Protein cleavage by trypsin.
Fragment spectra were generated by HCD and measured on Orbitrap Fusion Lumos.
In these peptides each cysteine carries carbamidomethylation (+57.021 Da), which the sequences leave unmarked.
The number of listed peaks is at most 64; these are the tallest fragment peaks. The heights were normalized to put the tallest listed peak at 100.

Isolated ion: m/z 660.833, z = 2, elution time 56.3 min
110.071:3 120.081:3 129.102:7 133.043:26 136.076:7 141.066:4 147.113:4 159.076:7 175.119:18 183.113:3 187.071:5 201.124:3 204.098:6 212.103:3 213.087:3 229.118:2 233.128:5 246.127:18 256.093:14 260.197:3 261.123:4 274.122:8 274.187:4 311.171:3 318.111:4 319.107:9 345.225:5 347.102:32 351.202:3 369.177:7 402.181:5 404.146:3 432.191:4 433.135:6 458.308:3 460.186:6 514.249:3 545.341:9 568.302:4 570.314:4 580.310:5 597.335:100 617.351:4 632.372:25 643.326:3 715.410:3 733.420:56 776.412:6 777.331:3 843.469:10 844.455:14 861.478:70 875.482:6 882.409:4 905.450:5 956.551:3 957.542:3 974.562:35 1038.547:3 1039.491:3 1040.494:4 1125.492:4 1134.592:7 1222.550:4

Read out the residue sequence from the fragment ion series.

With m/z 660.833 and charge 2+, the precursor has a neutral mass of 1319.651 Da.

The y-ion series, read from the C-terminus, with a start of 19.018 (water plus a proton):
y1 175.119: +156.101 = R
y2 274.187: +99.068 = V
y3 345.225: +71.038 = A
y4 458.308: +113.083 = L/I
y5 545.341: +87.033 = S
y6 632.372: +87.031 = S
y7 733.420: +101.048 = T
y8 861.478: +128.058 = Q
y9 974.562: +113.084 = L/I
y10 1134.592: +160.030 = C(+57.02)
Taking the last y ion from MH+ leaves 186.07 = a gap that fits W, or A + D, or E + G (order open)

For the b series, read from the N-terminus and start from a proton (1.007):
b? 187.071: +186.064 = a gap that fits W, or A + D, or E + G (order open)
b? 347.102: +160.031 = C(+57.02)
b? 460.186: +113.084 = L/I

These singly charged ions give only part of the sequence: {186.064}CLQTSSLAVR. I and L are not distinguished.

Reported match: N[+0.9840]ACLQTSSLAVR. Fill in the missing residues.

N[+0.9840]A accounts for the 186.064 gap (calc. 186.064).
Total: 1319.650 Da calculated, 1319.651 Da from the precursor.

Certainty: 0.98
Fragment matches:
mz,ion
175.119,y1
274.187,y2
345.225,y3
458.308,y4
545.341,y5
632.372,y6
733.420,y7
861.478,y8
974.562,y9
1134.592,y10
187.071,b2
347.102,b3
460.186,b4
715.410,y7-H2O
843.469,y8-H2O
844.455,y8-NH3
956.551,y9-H2O
957.542,y9-NH3
159.076,a2
319.107,a3
432.191,a4
183.113,int SL-H2O
201.124,int SL
246.127,int CL-CO
274.122,int CL
402.181,int CLQ
133.043,immonium C(cam)